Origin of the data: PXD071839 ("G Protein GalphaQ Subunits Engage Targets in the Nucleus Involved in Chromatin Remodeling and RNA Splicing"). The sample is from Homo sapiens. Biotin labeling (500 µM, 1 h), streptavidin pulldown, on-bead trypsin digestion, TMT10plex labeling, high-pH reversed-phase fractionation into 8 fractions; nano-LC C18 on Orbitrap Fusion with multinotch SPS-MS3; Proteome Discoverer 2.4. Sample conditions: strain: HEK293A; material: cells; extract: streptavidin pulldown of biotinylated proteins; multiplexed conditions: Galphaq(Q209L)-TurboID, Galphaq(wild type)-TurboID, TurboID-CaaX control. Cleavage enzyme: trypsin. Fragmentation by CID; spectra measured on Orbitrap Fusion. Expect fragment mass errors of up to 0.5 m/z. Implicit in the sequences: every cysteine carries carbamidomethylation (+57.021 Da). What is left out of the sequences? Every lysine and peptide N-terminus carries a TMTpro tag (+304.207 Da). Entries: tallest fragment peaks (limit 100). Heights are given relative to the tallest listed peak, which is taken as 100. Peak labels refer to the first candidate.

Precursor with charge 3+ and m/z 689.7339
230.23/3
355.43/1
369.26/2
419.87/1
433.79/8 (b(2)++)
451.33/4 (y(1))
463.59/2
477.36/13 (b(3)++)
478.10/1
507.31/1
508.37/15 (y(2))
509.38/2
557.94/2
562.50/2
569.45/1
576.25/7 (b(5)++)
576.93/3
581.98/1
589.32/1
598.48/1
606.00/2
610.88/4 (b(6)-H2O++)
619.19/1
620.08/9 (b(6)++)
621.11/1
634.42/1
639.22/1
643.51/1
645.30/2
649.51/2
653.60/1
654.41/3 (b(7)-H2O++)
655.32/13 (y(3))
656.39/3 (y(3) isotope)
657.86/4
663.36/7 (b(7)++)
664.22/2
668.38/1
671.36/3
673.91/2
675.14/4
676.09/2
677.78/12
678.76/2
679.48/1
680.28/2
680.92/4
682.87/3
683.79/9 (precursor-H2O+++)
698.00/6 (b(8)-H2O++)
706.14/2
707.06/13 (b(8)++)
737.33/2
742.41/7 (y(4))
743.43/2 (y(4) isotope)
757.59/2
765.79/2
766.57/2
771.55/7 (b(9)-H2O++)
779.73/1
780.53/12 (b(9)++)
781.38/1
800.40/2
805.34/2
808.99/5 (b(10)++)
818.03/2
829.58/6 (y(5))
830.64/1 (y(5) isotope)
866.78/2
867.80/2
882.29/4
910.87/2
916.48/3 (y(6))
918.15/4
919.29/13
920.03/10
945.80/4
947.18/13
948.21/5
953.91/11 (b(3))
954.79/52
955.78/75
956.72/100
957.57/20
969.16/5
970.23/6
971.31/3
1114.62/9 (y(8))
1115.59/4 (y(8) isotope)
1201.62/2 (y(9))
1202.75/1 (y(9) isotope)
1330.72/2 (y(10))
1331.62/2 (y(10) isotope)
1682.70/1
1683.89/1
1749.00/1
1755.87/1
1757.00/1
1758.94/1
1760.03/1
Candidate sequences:
#1 KESPTSSSFGK 0.99
Modified residues: only the fixed ones
Calculated mass: 2066.1830 Da
Bonds covered: 9 of 10
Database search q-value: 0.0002
Protein: Zinc finger protein 318 (ZNF318, Q5VUA4)
Species: Homo sapiens
Precursor neutral mass: 2066.180 Da
Order not shown by the fragments: P4-T5